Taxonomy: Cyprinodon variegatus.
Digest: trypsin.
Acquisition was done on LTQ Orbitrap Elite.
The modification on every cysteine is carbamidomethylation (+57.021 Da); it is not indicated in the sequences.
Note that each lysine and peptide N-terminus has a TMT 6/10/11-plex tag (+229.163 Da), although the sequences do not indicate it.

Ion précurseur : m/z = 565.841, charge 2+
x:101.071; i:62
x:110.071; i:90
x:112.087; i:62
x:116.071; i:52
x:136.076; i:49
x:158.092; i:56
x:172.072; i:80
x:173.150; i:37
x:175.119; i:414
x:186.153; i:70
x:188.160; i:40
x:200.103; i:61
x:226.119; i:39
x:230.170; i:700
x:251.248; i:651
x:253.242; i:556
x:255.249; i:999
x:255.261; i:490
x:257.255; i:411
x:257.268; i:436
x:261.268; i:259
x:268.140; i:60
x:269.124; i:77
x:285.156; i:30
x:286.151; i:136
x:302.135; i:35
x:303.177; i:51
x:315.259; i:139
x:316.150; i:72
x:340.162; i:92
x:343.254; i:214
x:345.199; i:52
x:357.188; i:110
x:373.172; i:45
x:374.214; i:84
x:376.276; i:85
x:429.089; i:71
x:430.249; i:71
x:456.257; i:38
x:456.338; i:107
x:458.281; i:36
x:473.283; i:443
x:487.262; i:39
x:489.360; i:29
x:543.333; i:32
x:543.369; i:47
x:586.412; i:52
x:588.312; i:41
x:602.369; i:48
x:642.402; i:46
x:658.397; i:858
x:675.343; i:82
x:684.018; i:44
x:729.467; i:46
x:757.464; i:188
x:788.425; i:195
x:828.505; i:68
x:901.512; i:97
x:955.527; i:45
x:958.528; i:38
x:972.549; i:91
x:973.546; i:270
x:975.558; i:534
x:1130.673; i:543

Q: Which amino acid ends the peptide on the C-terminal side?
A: Arginine (R).

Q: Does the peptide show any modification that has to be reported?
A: Negative.

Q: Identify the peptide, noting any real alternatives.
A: LLSDVAQR
Reliability: 0.99
Could also be: n/a

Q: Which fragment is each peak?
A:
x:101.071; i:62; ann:imm. Q
x:110.071; i:90; ann:n/a
x:112.087; i:62; ann:imm. R-NH3
x:116.071; i:52; ann:n/a
x:136.076; i:49; ann:n/a
x:158.092; i:56; ann:y(1)-NH3
x:172.072; i:80; ann:n/a
x:173.150; i:37; ann:n/a
x:175.119; i:414; ann:y(1)
x:186.153; i:70; ann:n/a
x:188.160; i:40; ann:n/a
x:200.103; i:61; ann:n/a
x:226.119; i:39; ann:n/a
x:230.170; i:700; ann:whole tag
x:251.248; i:651; ann:n/a
x:253.242; i:556; ann:n/a
x:255.249; i:999; ann:n/a
x:255.261; i:490; ann:n/a
x:257.255; i:411; ann:n/a
x:257.268; i:436; ann:n/a
x:261.268; i:259; ann:n/a
x:268.140; i:60; ann:n/a
x:269.124; i:77; ann:n/a
x:285.156; i:30; ann:n/a
x:286.151; i:136; ann:y(2)-NH3
x:302.135; i:35; ann:SDV internal
x:303.177; i:51; ann:y(2)
x:315.259; i:139; ann:a(1)
x:316.150; i:72; ann:LSD internal
x:340.162; i:92; ann:n/a
x:343.254; i:214; ann:b(1)
x:345.199; i:52; ann:n/a
x:357.188; i:110; ann:y(3)-NH3
x:373.172; i:45; ann:SDVA internal
x:374.214; i:84; ann:y(3)
x:376.276; i:85; ann:n/a
x:429.089; i:71; ann:n/a
x:430.249; i:71; ann:n/a
x:456.257; i:38; ann:y(4)-NH3
x:456.338; i:107; ann:b(2)
x:458.281; i:36; ann:n/a
x:473.283; i:443; ann:y(4)
x:487.262; i:39; ann:n/a
x:489.360; i:29; ann:n/a
x:543.333; i:32; ann:n/a
x:543.369; i:47; ann:b(3)
x:586.412; i:52; ann:n/a
x:588.312; i:41; ann:y(5)
x:602.369; i:48; ann:n/a
x:642.402; i:46; ann:n/a
x:658.397; i:858; ann:b(4)
x:675.343; i:82; ann:y(6)
x:684.018; i:44; ann:n/a
x:729.467; i:46; ann:a(5)
x:757.464; i:188; ann:b(5)
x:788.425; i:195; ann:y(7)
x:828.505; i:68; ann:b(6)
x:901.512; i:97; ann:n/a
x:955.527; i:45; ann:n/a
x:958.528; i:38; ann:n/a
x:972.549; i:91; ann:n/a
x:973.546; i:270; ann:n/a
x:975.558; i:534; ann:n/a
x:1130.673; i:543; ann:prec

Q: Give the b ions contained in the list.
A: b1, b2, b3, b4, b5 and b6.

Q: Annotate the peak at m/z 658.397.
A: The peak at m/z 658.397 is assigned to b(4), which represents the first 4 residues (LLSD), charge 1+.

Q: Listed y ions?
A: y1, y2, y3, y4, y5, y6 and y7.

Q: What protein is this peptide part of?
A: Phosphatidylinositol 4-kinase, catalytic, alpha a (A0A3Q2DTD6), residues 80 to 87; the same sequence is also encoded elsewhere (other genes: 3).